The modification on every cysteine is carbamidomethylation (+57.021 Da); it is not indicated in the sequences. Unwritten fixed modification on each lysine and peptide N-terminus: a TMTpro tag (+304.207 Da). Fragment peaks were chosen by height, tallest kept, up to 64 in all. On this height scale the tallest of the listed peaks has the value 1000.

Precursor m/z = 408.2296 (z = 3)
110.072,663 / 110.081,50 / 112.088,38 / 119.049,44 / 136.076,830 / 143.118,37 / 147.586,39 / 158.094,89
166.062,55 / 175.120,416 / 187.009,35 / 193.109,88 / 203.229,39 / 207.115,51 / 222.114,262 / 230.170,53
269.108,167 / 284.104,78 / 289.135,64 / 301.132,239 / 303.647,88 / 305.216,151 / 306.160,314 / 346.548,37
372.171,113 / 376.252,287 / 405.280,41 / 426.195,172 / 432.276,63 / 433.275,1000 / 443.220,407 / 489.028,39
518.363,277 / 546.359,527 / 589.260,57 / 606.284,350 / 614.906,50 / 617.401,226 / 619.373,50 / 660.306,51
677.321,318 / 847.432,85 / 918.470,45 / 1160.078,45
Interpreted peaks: 175.120 [y1 +R], 306.160 [y2 +M], 443.220 [y3 +H], 222.114 [y3^2+], 606.284 [y4 +Y], 303.647 [y4^2+], 677.321 [y5 +A], 847.432 [y7 +GL], 376.252 [b1 +A], 433.275 [b2 +G], 546.359 [b3 +L], 617.401 [b4 +A], 158.094 [y1-17], 289.135 [y2-17], 426.195 [y3-17], 589.260 [y4-17], 405.280 [a2], 518.363 [a3], 269.108 [int(HM)], 301.132 [int(YH)], 372.171 [int(AYH)], 110.072 [imm H], 112.088 [imm R-17], 136.076 [imm Y], 305.216 [whole tag]
Peptide call: AGLAYHMR (99%)
Molecular formula: C48[13C]7H88N14[15N]2O13S; Precursor error: +4.6 ppm; Matched intensity: 88%; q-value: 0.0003

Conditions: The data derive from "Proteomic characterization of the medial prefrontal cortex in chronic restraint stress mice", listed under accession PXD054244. Origin (species): Mus musculus. Recorded for this sample: material: medial prefrontal cortex. The peptides come from proteins digested with trypsin. The experiment used Orbitrap Fusion Lumos as its mass spectrometer.